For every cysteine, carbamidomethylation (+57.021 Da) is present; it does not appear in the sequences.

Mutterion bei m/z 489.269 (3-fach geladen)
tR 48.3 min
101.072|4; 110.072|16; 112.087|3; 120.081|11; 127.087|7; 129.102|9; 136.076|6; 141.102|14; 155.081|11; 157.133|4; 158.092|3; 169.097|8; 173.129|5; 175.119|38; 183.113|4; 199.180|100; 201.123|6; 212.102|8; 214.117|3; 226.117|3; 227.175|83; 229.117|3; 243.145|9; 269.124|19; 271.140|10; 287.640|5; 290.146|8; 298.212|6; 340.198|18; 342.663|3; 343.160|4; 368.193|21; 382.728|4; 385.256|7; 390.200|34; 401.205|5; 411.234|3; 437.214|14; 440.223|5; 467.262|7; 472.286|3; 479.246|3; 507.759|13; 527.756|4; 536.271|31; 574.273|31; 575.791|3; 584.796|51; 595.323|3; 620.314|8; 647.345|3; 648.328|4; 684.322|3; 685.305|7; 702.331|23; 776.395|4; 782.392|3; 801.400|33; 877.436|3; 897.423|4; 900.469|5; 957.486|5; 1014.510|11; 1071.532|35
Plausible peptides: {"LLAPGGGVVQHFDR": "confident, 99%"}
Modified residues: none
Chemical formula: C66H104N20O18
Calculated mass: 1464.7837 Da
Bond coverage: 12 of 13
Source protein: Iron-sulfur cluster-binding protein, Rieske family (MXAN_0981, Q1DDN1)
Position in protein: 223-236
Observed mass: 1464.785 Da
Peaks accounted for: Q immonium at 101.072, H immonium at 110.072, R-NH3 immonium at 112.087, F immonium at 120.081, internal PG-CO at 127.087, internal AP-CO at 141.102, internal PG at 155.081, y1-NH3 at 158.092, internal AP at 169.097, y1 at 175.119, a2 at 199.180, internal PGG at 212.102, internal GGV at 214.117, internal APG at 226.117, b2 at 227.175, internal PGGG at 269.124, internal GGGV at 271.140, y4 2+ at 287.640, y2 at 290.146, b3 at 298.212, y5-H2O 2+ at 342.663, y5-NH3 2+ at 343.160, internal PGGGV at 368.193, y11 3+ at 390.200, y6 2+ at 401.205, y3 at 437.214, internal PGGGVV at 467.262, y8 2+ at 479.246, y9 2+ at 507.759, y10-NH3 2+ at 527.756, y10 2+ at 536.271, y4 at 574.273, y11-H2O 2+ at 575.791, y11 2+ at 584.796, y12 2+ at 620.314, y5-H2O at 684.322, y5-NH3 at 685.305, y5 at 702.331, y6 at 801.400, y7 at 900.469, y8 at 957.486, y9 at 1014.510, y10 at 1071.532

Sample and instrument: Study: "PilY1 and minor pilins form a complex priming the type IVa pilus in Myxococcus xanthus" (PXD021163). The sample comes from Myxococcus xanthus DK 1622. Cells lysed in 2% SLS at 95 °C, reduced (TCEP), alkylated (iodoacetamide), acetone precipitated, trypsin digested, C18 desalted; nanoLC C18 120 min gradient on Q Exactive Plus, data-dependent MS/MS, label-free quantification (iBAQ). Sample conditions: strain: DK1622 derivative. Peptides were generated by digestion with trypsin.